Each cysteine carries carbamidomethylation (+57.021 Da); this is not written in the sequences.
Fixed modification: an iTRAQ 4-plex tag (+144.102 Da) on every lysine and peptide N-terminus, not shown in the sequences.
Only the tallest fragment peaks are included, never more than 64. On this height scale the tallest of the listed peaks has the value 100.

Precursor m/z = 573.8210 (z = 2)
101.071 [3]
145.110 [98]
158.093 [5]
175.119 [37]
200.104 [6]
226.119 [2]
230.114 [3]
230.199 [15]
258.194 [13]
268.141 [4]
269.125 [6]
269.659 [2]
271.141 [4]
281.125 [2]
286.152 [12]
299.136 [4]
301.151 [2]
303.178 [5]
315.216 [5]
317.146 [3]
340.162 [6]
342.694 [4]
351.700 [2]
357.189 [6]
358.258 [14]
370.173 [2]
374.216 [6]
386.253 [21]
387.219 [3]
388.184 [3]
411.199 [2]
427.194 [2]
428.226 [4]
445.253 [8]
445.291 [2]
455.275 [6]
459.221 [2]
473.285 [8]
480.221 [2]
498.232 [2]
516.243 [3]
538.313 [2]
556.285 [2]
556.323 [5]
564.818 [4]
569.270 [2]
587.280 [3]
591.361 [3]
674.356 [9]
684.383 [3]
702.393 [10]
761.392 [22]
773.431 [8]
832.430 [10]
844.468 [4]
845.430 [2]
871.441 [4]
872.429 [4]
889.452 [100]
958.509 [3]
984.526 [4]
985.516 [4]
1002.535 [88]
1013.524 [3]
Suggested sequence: IGASTQAAQR [99%]
Elemental formula: C44[13C]3H83N16[15N]O16
Calculated monoisotopic mass: 1145.6275 Da
Precursor mass error: -0.0 ppm
Explained intensity: 75%
Cleavages seen: 8 of 9
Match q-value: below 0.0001
Protein match: Carboxylesterase 1D (Ces1d, Q8VCT4)
Residues: 527-536
What each peak is: 175.119 [y1], 303.178 [y2], 374.216 [y3], 445.253 [y4], 674.356 [y6], 761.392 [y7], 832.430 [y8], 889.452 [y9], 258.194 [b1], 315.216 [b2], 386.253 [b3], 473.285 [b4], 702.393 [b6], 773.431 [b7], 844.468 [b8], 158.093 [y1-NH3], 286.152 [y2-NH3], 357.189 [y3-NH3], 428.226 [y4-NH3], 556.285 [y5-NH3], 871.441 [y9-H2O], 872.429 [y9-NH3], 455.275 [b4-H2O], 556.323 [b5-H2O], 684.383 [b6-H2O], 230.199 [a1], 358.258 [a3], 445.291 [a4], 564.818 [precursor-H2O++], 200.104 [int. QA], 230.114 [int. TQ], 271.141 [int. QAA], 299.136 [int. STQ-H2O], 301.151 [int. TQA], 317.146 [int. STQ], 388.184 [int. ASTQ], 101.071 [immonium Q], 145.110 [intact tag]

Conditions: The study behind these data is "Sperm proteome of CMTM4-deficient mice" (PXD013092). Source organism: Mus musculus. Recorded for this sample: material: sperm; itraq mix: Cmtm4 knockout and wild type. Proteins were cut into peptides with trypsin. Mass spectrometer: Q Exactive.